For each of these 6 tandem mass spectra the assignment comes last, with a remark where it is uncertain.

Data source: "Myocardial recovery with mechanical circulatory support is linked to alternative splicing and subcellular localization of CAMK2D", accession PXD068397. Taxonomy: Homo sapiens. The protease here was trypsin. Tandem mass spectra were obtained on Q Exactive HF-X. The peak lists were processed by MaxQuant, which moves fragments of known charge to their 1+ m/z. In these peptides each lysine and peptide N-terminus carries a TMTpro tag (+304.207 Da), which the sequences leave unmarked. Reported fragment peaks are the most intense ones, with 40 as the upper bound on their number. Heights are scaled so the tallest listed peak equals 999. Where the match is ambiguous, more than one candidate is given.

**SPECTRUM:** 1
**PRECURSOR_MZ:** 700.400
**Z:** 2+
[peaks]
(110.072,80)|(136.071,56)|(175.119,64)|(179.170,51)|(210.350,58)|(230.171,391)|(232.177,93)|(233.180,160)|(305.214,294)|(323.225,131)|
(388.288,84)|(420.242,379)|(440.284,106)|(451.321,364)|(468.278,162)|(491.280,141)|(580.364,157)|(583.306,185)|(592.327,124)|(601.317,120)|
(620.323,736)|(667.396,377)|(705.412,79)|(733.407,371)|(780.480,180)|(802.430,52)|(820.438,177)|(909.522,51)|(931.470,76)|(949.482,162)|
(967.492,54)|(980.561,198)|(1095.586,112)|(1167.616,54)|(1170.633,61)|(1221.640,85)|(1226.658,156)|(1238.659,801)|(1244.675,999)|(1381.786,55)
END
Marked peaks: intact tag 305.214, b_1 420.242, y_1 451.321, b_2 491.280, y_2 580.364, a_3 592.327, b_3 620.323, y_3 667.396, a_4 705.412, b_4 733.407, y_4 780.480, b_5-18 802.430, b_5 820.438, y_5 909.522, b_6-18 931.470, b_6 949.482, y_6 980.561
Top candidate: DAELSEK (60%) or DAEISEK (35%)
Mass alone cannot separate the I and L versions.

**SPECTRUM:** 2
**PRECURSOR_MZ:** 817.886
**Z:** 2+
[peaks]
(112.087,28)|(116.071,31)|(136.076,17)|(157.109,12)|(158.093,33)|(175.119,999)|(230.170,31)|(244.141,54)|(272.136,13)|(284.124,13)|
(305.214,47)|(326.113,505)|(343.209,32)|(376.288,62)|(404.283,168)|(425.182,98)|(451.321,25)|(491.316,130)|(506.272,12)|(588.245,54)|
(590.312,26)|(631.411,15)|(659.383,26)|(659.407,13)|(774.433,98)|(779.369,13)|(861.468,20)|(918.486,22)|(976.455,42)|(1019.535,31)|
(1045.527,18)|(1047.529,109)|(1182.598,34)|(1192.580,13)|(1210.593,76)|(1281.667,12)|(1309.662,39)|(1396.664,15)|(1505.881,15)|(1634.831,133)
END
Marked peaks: no assignments
Top candidate: unidentified

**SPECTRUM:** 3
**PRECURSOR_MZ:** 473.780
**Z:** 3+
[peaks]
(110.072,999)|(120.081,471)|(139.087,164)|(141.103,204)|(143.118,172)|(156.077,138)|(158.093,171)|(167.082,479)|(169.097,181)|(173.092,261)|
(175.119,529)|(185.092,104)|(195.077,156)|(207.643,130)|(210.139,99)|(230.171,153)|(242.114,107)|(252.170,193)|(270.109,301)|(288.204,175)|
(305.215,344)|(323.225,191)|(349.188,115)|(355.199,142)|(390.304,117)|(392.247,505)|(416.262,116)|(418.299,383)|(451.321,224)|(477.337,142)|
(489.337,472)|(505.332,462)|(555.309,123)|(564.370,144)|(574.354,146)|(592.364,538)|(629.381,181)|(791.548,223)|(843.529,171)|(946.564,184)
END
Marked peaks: no assignments
Top candidate: no peptide assigned

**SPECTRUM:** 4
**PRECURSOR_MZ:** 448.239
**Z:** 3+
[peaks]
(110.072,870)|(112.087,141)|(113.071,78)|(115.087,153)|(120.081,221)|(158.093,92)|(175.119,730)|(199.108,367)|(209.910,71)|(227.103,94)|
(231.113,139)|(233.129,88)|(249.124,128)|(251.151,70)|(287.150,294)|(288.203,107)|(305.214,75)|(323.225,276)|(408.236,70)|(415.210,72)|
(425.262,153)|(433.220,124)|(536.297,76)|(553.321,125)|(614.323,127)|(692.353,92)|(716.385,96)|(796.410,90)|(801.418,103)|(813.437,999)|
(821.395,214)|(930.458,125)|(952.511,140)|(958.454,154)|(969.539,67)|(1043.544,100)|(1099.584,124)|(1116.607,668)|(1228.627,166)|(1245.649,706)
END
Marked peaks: no assignments
Top candidate: no confident match

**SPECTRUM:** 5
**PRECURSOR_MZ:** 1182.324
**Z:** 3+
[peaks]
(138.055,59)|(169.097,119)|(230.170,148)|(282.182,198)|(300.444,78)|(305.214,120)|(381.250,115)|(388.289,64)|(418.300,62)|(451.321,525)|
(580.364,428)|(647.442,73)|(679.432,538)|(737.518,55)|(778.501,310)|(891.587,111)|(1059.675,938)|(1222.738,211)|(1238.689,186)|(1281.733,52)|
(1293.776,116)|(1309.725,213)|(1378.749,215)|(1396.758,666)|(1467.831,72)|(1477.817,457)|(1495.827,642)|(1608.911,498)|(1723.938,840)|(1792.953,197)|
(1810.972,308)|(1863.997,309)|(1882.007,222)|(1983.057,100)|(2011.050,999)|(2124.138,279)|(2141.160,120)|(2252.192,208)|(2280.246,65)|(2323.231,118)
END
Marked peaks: int. PA 169.097, int. PAL 282.182, intact tag 305.214, int. PALV 381.250, y_1 451.321, y_2 580.364, y_3 679.432, b_1 737.518, y_4 778.501, y_5 891.587, y_7 1059.675, y_8 1222.738, b_5 1238.689, a_6 1281.733, y_9 1293.776, b_6 1309.725, b_7-18 1378.749, b_7 1396.758, a_8 1467.831, b_8-18 1477.817, b_8 1495.827, b_9 1608.911, b_10 1723.938, b_11-18 1792.953, b_11 1810.972, b_12-18 1863.997, b_12 1882.007, a_13 1983.057, b_13 2011.050, b_14 2124.138, b_15 2252.192, b_16 2323.231
Top candidate: KEEENASVIDSAELQAYPALVVEK (99%)
Matched intensity: 94%; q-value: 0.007; Organism: Homo sapiens

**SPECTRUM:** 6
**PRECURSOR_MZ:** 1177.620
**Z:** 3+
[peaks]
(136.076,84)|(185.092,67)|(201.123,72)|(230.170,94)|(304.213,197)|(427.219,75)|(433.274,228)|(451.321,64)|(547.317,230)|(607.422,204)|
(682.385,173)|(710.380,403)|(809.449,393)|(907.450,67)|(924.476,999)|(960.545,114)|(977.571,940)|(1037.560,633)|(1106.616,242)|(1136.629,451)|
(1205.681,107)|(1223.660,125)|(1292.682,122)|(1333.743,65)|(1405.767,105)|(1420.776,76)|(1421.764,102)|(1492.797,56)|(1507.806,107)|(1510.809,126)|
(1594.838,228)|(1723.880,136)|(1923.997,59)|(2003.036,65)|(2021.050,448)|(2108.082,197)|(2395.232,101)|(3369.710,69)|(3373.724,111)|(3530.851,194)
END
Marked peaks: imm(Y) 136.076, int. SP 185.092, int. SL 201.123, y_2(2+) 304.213, int. PSLE 427.219, b_1 433.274, y_1 451.321, b_2 547.317, y_2 607.422, a_3 682.385, b_3 710.380, b_4 809.449, b_5-17 907.450, b_5 924.476, y_6-17 960.545, y_6 977.571, b_6 1037.560, y_7 1106.616, b_7 1136.629, y_8 1205.681, b_8 1223.660, b_9-18 1292.682, y_9 1333.743, b_10-18 1405.767, y_10 1420.776, y_11 1507.806, b_11 1510.809, y_12 1594.838, y_13 1723.880, y_15 1923.997, y_16-18 2003.036, y_16 2021.050, y_17 2108.082, y_20 2395.232, precursor 3530.851
Top candidate: QNYVDLVSSLSPSLESSSQVEPGTDRK (99%)
Matched intensity: 95%; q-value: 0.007; Organism: Homo sapiens